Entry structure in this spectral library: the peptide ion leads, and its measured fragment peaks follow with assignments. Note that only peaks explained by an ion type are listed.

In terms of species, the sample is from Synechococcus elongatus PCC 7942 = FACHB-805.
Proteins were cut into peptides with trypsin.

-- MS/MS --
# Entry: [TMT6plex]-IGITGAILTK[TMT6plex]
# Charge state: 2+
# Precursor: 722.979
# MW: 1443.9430
230.170; 100 "whole tag" | 242.150; 4 "int GAI" |
315.260; 20 "a1" | 343.254; 22 "b1" |
376.276; 26 "y1" | 400.276; 20 "b2" |
477.324; 16 "y2" | 485.365; 11 "a3" |
513.361; 15 "b3" | 590.408; 19 "y3" |
614.407; 6 "b4" | 671.430; 9 "b5" |
703.492; 8 "y4" | 714.472; 7 "parent-NH3++" |
742.467; 18 "b6" | 831.551; 11 "y6" |
855.550; 15 "b7" | 932.598; 18 "y7" |
968.635; 9 "b8" | 1045.683; 3 "y8" |
1069.681; 4 "b9" | 1102.704; 17 "y9"
Certainty: very high, 99%

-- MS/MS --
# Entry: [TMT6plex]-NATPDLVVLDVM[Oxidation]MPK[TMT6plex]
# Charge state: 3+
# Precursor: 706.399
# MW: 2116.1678
185.165; 4 "int LV-CO" | 187.108; 3 "int DV-CO" |
199.144; 2 "int VV" | 213.087; 9 "int PD" |
213.160; 4 "int LV" | 215.103; 3 "int DV" |
229.119; 3 "int DL" | 230.170; 24 "whole tag" |
237.168; 2 "y2++" | 247.111; 4 "int VM[Oxidation]" |
326.171; 5 "int PDL" | 328.187; 10 "int DLV" |
344.214; 5 "b1" | 362.138; 6 "int DVM[Oxidation]" |
376.276; 20 "y1" | 387.256; 3 "a2" |
415.250; 9 "b2" | 473.329; 100 "y2" |
475.222; 2 "int LDVM[Oxidation]" | 488.303; 3 "a3" |
498.289; 2 "b3-H2O" | 516.298; 34 "b3" |
604.369; 19 "y3" | 687.407; 17 "y4-CH4SO" |
728.378; 70 "b5" | 751.405; 10 "y4" |
786.475; 6 "y5-CH4SO" | 813.465; 3 "a6" |
841.462; 72 "b6" | 850.474; 3 "y5" |
901.502; 9 "y6-CH4SO" | 912.537; 3 "a7" |
940.531; 43 "b7" | 965.501; 5 "y6" |
1014.586; 4 "y7-CH4SO" | 1039.600; 12 "b8" |
1078.589; 2 "y7" | 1267.712; 5 "b10"
Certainty: very high, 99%

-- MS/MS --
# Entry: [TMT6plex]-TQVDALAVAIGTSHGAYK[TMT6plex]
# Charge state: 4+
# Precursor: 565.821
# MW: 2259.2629
110.072; 37 "imm H" | 136.076; 11 "imm Y" |
143.118; 15 "int AV-CO" | 157.134; 15 "int AL-CO" |
171.113; 16 "int AV" | 185.129; 9 "int AL" |
187.071; 3 "int DA" | 195.088; 7 "int HG" |
197.103; 4 "int SH-CO" | 215.103; 4 "int VD" |
225.098; 8 "int SH" | 230.171; 29 "whole tag" |
242.150; 10 "int AVA" | 331.218; 5 "b1" |
376.276; 26 "y1" | 383.167; 6 "int GTSH" |
402.732; 33 "y5++" | 446.248; 8 "y6++" |
459.277; 35 "b2" | 496.772; 6 "y7++" |
516.278; 3 "y8-H2O++" | 525.283; 26 "y8++" |
530.350; 4 "a3" | 539.340; 20 "y2" |
541.318; 4 "b3-NH3" | 558.345; 10 "b3" |
581.825; 18 "y9++" | 610.377; 20 "y3" |
617.343; 16 "y10++" | 617.844; 16 "y10++ isotope" |
666.878; 8 "y11++" | 667.399; 75 "y4" |
673.372; 81 "b4" | 702.396; 5 "y12++" |
716.414; 7 "a5" | 744.409; 100 "b5" |
804.456; 15 "y5" | 829.499; 7 "a6" |
857.493; 30 "b6" | 891.490; 10 "y6" |
928.531; 30 "b7" | 1049.559; 10 "y8"
Certainty: very high, 99%

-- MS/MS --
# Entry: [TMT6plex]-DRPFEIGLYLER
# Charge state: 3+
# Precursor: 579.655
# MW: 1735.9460
112.087; 18 "imm R-NH3" | 136.076; 73 "imm Y" |
158.093; 14 "y1-NH3" | 175.119; 100 "y1" |
230.170; 20 "whole tag" | 249.160; 13 "int LY-CO" |
251.153; 16 "b2++" | 277.155; 8 "int LY" |
287.135; 12 "y2-NH3" | 291.166; 10 "b3-NH3++" |
304.162; 8 "y2" | 334.176; 9 "int GLY" |
345.198; 12 "b1" | 374.171; 8 "int PFE" |
417.245; 10 "y3" | 423.737; 32 "y7-NH3++" |
437.735; 25 "b5++" | 484.272; 52 "b2-NH3" |
522.788; 43 "b7++" | 660.862; 38 "b9++" |
688.373; 6 "y11-NH3++" | 693.393; 10 "y5" |
696.886; 15 "y11++" | 728.393; 18 "b4-NH3" |
750.415; 62 "y6" | 781.921; 6 "b11++" |
782.427; 8 "b11++ isotope" | 857.437; 21 "b5-NH3" |
863.499; 29 "y7" | 874.465; 7 "b5" |
992.541; 12 "y8" | 1027.539; 7 "b7-NH3" |
1044.566; 9 "b7" | 1129.659; 10 "a8" |
1140.619; 6 "b8-NH3" | 1157.654; 11 "b8" |
1236.663; 21 "y10" | 1292.720; 7 "a9" |
1320.717; 6 "b9"
Certainty: very high, 99%

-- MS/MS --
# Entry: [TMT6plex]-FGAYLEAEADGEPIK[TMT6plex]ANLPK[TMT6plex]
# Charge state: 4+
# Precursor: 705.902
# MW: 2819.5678
120.081; 35 "imm F" | 136.076; 42 "imm Y" |
173.092; 8 "int EA-CO" | 183.077; 10 "int EA-H2O" |
187.072; 9 "int AD" | 201.087; 18 "int EA" |
230.170; 94 "whole tag" | 237.168; 10 "y2++" |
243.134; 13 "int LE" | 349.244; 7 "a1" |
376.276; 36 "y1" | 377.240; 9 "b1" |
434.261; 7 "b2" | 473.329; 100 "y2" |
505.298; 37 "b3" | 564.880; 11 "y6++" |
568.403; 11 "y3-H2O" | 586.413; 8 "y3" |
640.366; 11 "a4" | 668.361; 91 "b4" |
669.948; 73 "y8++" | 754.465; 8 "y5-NH3" |
762.980; 22 "y10++" | 771.494; 11 "y5" |
781.445; 58 "b5" | 820.495; 16 "y11++" |
856.012; 15 "y12++" | 866.567; 11 "int PIK[TMT6plex]ANL" |
882.494; 8 "a6" | 910.488; 57 "b6" |
981.524; 23 "b7" | 1110.568; 12 "b8"
Certainty: very high, 99%